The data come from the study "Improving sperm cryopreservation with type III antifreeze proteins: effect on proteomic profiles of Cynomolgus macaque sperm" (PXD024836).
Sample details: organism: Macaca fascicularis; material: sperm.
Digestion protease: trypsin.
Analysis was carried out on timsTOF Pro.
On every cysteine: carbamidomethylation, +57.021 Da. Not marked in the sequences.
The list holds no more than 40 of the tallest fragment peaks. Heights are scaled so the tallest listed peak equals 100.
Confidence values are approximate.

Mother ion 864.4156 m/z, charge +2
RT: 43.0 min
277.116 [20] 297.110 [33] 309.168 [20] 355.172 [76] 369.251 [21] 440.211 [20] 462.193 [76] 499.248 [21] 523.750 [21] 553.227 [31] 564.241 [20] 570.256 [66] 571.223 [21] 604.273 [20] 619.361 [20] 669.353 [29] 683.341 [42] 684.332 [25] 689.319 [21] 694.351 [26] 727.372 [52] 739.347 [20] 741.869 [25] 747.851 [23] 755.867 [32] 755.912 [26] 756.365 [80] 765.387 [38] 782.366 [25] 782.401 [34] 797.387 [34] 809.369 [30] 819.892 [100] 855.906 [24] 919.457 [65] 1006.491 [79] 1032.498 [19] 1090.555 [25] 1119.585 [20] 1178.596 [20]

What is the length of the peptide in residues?
Number of residues: 15.

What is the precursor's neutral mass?
By the relation M = (m/z − 1.00728) × 2, M is 1726.817 Da.

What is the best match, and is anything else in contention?
FENAFLSHVISQHQA
Match confidence: 99%
Competing matches: none close

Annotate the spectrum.
b(2) = 277.116, y(3) = 355.172, b(4) = 462.193, y(5)-NH3 = 553.227, y(5) = 570.256, y(12)++ = 669.353, y(6) = 683.341, b(13)++ = 755.867, y(7)-NH3 = 765.387, y(14)-NH3++ = 782.366, y(7) = 782.401, b(7) = 809.369, b(14)++ = 819.892, precursor-NH3++ = 855.906, y(8) = 919.457, y(9) = 1006.491, y(10) = 1119.585

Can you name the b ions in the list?
b2, b4, b7, b13 and b14.